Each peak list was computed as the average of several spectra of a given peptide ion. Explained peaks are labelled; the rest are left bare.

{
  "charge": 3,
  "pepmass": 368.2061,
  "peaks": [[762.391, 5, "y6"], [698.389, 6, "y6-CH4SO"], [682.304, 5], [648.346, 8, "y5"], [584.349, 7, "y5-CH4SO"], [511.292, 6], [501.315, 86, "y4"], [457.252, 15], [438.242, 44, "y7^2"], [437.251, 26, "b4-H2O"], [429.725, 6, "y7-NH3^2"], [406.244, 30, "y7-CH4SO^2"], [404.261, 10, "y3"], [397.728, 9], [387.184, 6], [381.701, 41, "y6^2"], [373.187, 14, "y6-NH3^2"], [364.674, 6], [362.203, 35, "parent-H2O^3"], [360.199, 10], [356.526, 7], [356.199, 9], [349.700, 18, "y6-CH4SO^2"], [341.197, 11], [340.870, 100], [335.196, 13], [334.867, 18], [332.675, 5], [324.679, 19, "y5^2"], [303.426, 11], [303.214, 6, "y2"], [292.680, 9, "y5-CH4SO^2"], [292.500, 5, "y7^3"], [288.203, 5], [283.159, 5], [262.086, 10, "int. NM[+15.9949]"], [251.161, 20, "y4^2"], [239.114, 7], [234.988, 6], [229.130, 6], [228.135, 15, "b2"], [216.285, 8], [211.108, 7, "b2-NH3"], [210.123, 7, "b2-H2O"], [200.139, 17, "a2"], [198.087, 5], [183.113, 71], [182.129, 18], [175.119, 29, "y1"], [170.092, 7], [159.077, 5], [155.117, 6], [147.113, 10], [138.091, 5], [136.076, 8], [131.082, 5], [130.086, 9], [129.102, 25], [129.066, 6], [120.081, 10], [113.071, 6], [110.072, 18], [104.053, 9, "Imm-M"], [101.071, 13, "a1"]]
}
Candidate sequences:
* QVLNM[+15.9949]PTKR (near certain)
Mods: oxidation on M5
Matched intensity: 51%
Bonds covered: 7 of 8
Order not shown by the fragments: Q1-V2

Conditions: The material is from Escherichia coli. These are HCD spectra.